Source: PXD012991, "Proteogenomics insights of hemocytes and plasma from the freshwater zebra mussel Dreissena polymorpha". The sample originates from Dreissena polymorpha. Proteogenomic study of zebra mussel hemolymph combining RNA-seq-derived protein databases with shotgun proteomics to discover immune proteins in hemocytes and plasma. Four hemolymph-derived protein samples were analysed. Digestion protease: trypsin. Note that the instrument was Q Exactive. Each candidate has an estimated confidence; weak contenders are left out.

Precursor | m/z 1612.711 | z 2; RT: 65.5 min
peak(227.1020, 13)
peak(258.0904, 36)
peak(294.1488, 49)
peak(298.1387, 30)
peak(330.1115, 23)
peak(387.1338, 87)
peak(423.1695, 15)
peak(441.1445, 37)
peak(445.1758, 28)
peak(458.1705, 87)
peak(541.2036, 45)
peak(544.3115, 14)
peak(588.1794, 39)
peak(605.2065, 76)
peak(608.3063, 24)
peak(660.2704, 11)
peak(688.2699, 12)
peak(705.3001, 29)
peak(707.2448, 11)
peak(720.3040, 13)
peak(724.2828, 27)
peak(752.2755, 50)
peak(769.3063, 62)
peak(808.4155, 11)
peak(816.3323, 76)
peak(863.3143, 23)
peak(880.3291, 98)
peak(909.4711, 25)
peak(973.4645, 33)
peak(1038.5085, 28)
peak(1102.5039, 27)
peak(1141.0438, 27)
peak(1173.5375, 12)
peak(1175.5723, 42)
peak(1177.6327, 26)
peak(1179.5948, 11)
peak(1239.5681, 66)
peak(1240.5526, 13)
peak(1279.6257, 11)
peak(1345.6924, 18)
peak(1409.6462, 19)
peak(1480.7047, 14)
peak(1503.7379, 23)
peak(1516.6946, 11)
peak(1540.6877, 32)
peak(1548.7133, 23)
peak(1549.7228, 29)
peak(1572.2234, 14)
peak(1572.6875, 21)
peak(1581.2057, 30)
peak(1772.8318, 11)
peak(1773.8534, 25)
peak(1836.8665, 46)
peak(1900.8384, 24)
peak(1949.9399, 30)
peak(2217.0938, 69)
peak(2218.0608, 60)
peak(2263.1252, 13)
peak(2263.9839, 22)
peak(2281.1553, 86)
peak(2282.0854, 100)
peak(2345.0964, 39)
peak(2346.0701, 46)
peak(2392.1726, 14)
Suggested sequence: C[Carbamidomethyl]PESMFQPSFLGM[Oxidation]ESAGIHETTYNSIM[Oxidation]K (0.90)
PTMs: carbamidomethylation on C1, oxidation on M13 and oxidation on M27 | Chemical formula: C138H210N34O47S4 | Calculated mass: 3223.3970 Da | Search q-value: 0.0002 | Source protein: Actin (DPMN_146333, A0A9D4F5N1) | Position in protein: 345-372 | Protein's organism: Dreissena polymorpha | Neutral mass: 3223.407 Da | Stretches of unproven order: C1-P2, S4-M5, P8-L11, G12-S15, A16-I18, T21-Y23, N24-I26, M27-K28
Peak assignments:
258.0904	b2
294.1488	y2
387.1338	b3
445.1758	internal PESM
544.3115	y5-64
605.2065	b5
608.3063	y5
720.3040	internal PESMFQ
724.2828	a6
752.2755	b6
808.4155	y7-64
863.3143	b7-17
880.3291	b7
909.4711	y8-64
973.4645	y8
1038.5085	y9-64
1102.5039	y9
1175.5723	y10-64
1239.5681	y10
1480.7047	y13
1503.7379	y14-64
1549.7228	y14-18
1900.8384	y17
2345.0964	y21